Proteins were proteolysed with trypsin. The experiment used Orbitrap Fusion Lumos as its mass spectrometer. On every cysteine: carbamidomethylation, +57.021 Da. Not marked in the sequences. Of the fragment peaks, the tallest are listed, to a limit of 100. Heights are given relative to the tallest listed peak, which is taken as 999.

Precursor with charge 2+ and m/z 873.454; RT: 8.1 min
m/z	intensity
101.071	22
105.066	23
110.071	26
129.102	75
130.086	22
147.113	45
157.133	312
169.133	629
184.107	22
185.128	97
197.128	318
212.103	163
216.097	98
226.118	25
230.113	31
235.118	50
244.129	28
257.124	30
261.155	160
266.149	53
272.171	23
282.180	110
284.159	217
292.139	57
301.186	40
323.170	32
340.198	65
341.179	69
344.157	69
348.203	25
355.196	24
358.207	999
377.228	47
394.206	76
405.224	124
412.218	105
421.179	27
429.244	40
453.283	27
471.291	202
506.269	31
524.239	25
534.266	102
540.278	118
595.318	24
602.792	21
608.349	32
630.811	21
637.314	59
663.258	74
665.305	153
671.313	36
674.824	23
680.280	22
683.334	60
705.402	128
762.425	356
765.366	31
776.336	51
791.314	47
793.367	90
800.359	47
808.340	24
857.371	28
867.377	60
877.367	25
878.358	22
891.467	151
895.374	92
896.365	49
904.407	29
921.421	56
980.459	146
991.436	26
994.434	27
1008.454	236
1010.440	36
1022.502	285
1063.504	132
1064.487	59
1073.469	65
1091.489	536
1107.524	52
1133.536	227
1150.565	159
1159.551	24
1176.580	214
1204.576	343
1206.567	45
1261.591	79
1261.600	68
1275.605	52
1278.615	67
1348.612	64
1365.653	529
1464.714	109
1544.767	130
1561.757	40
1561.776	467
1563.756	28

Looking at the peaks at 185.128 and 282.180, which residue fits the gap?
Taking the difference yields 97.052, in agreement with proline (P), residue mass 97.053.

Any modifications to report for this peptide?
The answer is no.

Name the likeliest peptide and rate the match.
AIPVSQQMEGPHLPNK
Estimated probability: 99%

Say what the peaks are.
101.071 [Imm-Q], 110.071 [Imm-H], 129.102 [y1-H2O], 130.086 [y1-NH3], 147.113 [y1], 157.133 [a2], 169.133 [internal PV-CO], 184.107 [internal PN-CO], 185.128 [b2], 197.128 [internal PV], 212.103 [internal PN], 216.097 [internal SQ], 235.118 [internal PH], 244.129 [y2-NH3], 257.124 [internal QQ], 261.155 [y2], 266.149 [internal PVS-H2O], 282.180 [b3], 284.159 [internal PVS], 292.139 [internal GPH], 340.198 [y3-H2O], 341.179 [y3-NH3], 344.157 [internal SQQ], 348.203 [internal PHL], 358.207 [y3], 405.224 [internal GPHL], 412.218 [internal PVSQ], 421.179 [internal EGPH], 453.283 [y4-H2O], 471.291 [y4], 540.278 [internal PVSQQ], 608.349 [y5], 630.811 [y11-H2O²⁺], 671.313 [internal PVSQQM], 683.334 [y12²⁺], 705.402 [y6], 762.425 [y7], 891.467 [y8], 1022.502 [y9], 1133.536 [y10-NH3], 1150.565 [y10], 1261.600 [y11-NH3], 1275.605 [b12], 1278.615 [y11], 1365.653 [y12], 1464.714 [y13], 1561.776 [y14]

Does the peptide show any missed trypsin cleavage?
No site was missed.

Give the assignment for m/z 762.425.
At m/z 762.425: y7, corresponding to the last 7 residues (GPHLPNK), charge 1+.

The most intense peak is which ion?
m/z 358.207 represents y3, namely the last 3 residues (PNK), charge 1+.

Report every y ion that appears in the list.
y1, y2, y3, y4, y5, y6, y7, y8, y9, y10, y11, y12, y13 and y14.